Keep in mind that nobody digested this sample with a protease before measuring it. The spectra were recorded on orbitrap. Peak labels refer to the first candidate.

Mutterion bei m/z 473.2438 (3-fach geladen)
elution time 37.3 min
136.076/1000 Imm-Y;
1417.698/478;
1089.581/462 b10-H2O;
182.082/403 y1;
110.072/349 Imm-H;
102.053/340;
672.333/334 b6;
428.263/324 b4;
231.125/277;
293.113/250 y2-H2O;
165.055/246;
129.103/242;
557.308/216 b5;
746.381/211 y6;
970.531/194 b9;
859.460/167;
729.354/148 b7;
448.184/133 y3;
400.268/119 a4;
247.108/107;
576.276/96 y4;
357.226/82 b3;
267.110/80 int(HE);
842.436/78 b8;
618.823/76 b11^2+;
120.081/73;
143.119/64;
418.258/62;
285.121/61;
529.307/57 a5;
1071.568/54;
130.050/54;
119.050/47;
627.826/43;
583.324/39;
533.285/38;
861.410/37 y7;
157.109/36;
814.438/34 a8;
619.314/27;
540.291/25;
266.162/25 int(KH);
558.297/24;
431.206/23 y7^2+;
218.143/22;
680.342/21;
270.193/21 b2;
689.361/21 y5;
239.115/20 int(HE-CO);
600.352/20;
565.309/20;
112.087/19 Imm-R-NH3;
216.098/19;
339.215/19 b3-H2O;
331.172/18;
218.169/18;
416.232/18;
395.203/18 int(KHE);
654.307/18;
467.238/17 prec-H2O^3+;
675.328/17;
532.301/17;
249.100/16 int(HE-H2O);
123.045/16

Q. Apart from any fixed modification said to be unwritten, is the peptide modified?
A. No, none to report.

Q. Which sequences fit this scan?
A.
1. RISAEDGLKHEY	99%

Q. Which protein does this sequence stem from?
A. Cyclin-dependent kinase 11A (CDK11A, Q9UQ88), residues 699 to 710; it is shared, with other genes numbering 1.